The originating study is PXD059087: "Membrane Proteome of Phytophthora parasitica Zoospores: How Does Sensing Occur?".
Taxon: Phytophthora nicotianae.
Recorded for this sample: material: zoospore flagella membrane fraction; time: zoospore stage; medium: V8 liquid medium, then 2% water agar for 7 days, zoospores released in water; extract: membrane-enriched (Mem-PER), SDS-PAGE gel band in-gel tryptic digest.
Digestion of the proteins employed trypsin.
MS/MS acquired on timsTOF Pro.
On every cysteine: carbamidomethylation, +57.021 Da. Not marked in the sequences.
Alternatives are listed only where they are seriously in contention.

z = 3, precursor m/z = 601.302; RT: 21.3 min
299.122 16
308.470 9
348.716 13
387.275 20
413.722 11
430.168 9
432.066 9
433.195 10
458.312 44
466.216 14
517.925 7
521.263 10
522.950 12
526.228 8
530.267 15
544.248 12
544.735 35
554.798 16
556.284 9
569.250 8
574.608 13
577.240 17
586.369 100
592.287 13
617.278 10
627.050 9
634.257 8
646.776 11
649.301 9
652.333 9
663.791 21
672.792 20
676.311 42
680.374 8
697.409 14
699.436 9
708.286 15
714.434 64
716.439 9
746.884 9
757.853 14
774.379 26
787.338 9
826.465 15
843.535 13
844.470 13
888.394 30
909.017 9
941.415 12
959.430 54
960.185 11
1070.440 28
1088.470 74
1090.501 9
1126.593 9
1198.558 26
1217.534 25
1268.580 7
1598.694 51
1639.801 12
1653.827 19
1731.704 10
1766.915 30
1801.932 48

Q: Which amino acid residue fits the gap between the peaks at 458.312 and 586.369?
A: The gap equals 128.057 and corresponds to glutamine (Q), which has a residue mass of 128.059.

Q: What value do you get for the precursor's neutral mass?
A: 1800.884 Da, where the mass equals 3 times (m/z − 1.00728).

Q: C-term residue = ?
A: R, that is, arginine.

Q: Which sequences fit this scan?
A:
* FYEHVPDAEQQAVIR 0.99

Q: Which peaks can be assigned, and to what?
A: 387.28 (y3); 458.31 (y4); 586.37 (y5); 714.43 (y6); 1126.59 (y10); 577.24 (b4); 676.31 (b5); 888.39 (b7); 959.43 (b8); 1088.47 (b9); 544.74 (b9^2); 672.79 (b11^2); 757.85 (b13^2); 697.41 (y6-NH3); 413.72 (y7-NH3^2); 554.80 (y10-H2O^2); 941.42 (b8-H2O); 663.79 (b11-H2O^2)

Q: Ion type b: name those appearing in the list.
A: b4, b5, b7, b8, b9, b11 and b13.

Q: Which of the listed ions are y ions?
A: y3, y4, y5, y6 and y10.